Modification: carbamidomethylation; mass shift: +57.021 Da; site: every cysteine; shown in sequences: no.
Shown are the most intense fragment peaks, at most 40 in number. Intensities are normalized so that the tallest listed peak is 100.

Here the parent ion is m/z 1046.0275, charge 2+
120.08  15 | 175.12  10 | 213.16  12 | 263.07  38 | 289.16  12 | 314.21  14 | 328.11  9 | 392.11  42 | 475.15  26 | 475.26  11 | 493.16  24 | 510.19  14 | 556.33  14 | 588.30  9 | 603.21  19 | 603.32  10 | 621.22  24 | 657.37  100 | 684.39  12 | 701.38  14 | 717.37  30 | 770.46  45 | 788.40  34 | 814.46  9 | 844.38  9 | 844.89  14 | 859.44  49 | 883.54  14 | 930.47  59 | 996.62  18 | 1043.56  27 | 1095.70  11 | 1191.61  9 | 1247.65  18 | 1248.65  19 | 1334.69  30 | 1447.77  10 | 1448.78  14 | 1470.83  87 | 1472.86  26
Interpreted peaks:
m/z 263.07: b2
m/z 328.11: b3-64
m/z 392.11: b3
m/z 475.15: b4-18
m/z 493.16: b4
m/z 588.30: int PDYVL
m/z 603.21: b5-18
m/z 621.22: b5
m/z 657.37: y5
m/z 701.38: int PDYVLI
m/z 770.46: y6
m/z 883.54: y7
m/z 996.62: y8
m/z 1095.70: y9
m/z 1470.83: y12
Suggested sequence: M(ox)DETQPDYVLILPWNIK [99%]
Share of listed intensity explained: 50%
Bonds covered: 9 of 16
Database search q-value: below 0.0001
Neutral mass: 2090.040 Da
Residues the ladder does not order: M1-D2, P6-Y8, P13-K17
Probably co-isolated: LVTLEQSSGDDEDANLLSGFIAAANQSVNR [z=3] - y1 175.12, b2 213.16, y2 289.16, b3 314.21, y4 475.26, b5 556.33, y5 603.32, b6 684.39, y6 717.37, y7 788.40, y8 859.44, y9 930.47, y10 1043.56, y12 1247.65, y14 1447.77

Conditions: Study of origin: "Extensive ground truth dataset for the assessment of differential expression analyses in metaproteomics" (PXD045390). The proteins had been digested by trypsin. Recorded with HCD fragmentation (instrument: Orbitrap Exploris 480).